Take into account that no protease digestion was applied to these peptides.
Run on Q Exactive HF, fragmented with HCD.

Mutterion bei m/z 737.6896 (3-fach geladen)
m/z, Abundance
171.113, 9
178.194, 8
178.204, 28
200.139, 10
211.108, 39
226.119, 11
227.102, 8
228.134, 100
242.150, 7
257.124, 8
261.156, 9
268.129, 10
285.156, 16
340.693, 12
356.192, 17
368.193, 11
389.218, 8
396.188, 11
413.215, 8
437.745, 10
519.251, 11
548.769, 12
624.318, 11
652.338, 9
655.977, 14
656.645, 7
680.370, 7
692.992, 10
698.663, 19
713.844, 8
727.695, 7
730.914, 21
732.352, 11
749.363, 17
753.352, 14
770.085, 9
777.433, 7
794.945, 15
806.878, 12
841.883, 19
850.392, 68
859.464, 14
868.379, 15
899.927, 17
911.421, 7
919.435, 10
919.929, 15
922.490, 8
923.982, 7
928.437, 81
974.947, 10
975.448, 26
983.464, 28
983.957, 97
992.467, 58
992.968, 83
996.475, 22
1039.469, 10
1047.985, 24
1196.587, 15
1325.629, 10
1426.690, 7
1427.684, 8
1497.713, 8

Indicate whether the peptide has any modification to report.
None to report.

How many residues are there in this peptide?
21 residues.

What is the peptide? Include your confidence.
VQQGVSDATESIKDSFSGNKN (99%)

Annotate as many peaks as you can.
a2 200.14
b2-NH3 211.11
b2 228.13
internal QQ 257.12
y2 261.16
internal QGV 285.16
b3 356.19
b4-NH3 396.19
b4 413.22
y5 519.25
y13²⁺ 713.84
y14²⁺ 749.36
y7 753.35
y15²⁺ 806.88
y16-NH3²⁺ 841.88
y16²⁺ 850.39
y8 868.38
y17²⁺ 899.93
y18-H2O²⁺ 919.44
y18-NH3²⁺ 919.93
y18²⁺ 928.44
y19-H2O²⁺ 983.46
y19-NH3²⁺ 983.96
y19²⁺ 992.47
y19²⁺ M+1 992.97
y9 996.48
y20-NH3²⁺ 1047.99
y11 1196.59
y12 1325.63
y13 1426.69
y13 M+1 1427.68
y14 1497.71